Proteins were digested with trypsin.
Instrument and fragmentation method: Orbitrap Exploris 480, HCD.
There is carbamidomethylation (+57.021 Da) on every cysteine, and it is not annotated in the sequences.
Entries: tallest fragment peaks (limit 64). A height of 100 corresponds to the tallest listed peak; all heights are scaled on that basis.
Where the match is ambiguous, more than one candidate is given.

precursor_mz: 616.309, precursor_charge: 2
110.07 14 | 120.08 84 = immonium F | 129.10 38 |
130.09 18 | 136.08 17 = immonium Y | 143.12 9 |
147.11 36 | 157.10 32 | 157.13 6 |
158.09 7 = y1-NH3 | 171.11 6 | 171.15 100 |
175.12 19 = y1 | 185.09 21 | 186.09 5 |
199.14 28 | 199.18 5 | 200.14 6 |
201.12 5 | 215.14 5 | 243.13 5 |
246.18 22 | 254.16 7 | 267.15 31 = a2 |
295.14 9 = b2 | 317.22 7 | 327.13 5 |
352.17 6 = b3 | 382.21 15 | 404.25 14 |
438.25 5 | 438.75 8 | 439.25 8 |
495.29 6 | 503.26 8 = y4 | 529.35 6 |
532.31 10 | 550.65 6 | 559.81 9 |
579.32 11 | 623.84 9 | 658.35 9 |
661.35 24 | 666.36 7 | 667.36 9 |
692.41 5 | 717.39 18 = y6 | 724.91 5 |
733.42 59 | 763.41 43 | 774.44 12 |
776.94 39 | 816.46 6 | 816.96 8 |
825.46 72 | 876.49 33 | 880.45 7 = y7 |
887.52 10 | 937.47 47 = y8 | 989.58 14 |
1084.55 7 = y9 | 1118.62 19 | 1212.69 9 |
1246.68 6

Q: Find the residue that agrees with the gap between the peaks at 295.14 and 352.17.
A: The peaks are 57.03 apart, matching glycine (G) with residue mass 57.02.

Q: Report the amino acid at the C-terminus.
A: R = arginine.

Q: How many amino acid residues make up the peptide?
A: 10 residues in total.

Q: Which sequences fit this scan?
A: FFGYTINVDR
Posterior probability: 0.99
Another precursor seems to contribute: VVPSPRPLDIIEQSAVK [z=3] - y1 147.11, b2 199.14, y2 246.18, y3 317.22, y4 404.25, y5 532.31, y6 661.35, y7 774.44, y8 887.52, y11 1212.69